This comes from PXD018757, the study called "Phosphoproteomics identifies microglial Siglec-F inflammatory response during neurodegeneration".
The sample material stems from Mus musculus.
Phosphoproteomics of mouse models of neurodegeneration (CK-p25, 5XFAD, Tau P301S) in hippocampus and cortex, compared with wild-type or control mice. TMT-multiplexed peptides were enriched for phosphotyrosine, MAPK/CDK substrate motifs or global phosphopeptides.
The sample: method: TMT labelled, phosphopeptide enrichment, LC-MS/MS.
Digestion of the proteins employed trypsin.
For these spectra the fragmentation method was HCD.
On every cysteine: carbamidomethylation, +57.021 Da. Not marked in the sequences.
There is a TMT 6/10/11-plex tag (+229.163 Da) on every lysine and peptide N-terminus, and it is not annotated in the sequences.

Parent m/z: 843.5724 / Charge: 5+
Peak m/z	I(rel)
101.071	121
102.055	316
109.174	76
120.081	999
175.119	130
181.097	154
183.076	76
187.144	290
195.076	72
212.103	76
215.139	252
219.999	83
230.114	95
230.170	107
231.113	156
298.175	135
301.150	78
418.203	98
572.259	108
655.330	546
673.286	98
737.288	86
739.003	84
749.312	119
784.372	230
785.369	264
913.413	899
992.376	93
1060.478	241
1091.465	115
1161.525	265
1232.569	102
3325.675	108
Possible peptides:
#1 YFDEEFTAQTITIT[Phospho]PPEKYDDDGM[Oxidation]DGM[Oxidation]DNER (0.50)
#2 YFDEEFTAQTITITPPEKY[Phospho]DDDGM[Oxidation]DGM[Oxidation]DNER (0.15)
#3 YFDEEFTAQT[Phospho]ITITPPEKYDDDGM[Oxidation]DGM[Oxidation]DNER (0.10)
#4 YFDEEFTAQTIT[Phospho]ITPPEKYDDDGM[Oxidation]DGM[Oxidation]DNER (0.10)
Protein's organism: Mus musculus | Measured neutral mass: 4212.826 Da
Marked peaks under the best match:
- Q immonium, 101.07
- E immonium, 102.06
- F immonium, 120.08
- y1, 175.12
- internal TI-CO, 187.14
- internal QT-H2O, 212.10
- internal TI, 215.14
- internal QT, 230.11
- tag ion, 230.17
- internal TAQ, 301.15
- y3, 418.20
- b3, 655.33
- y6-CH4SO, 673.29
- y6, 737.29
- b4, 784.37
- b5, 913.41
- y9-CH4SO, 992.38
- b6, 1060.48
- b7, 1161.53
- b8, 1232.57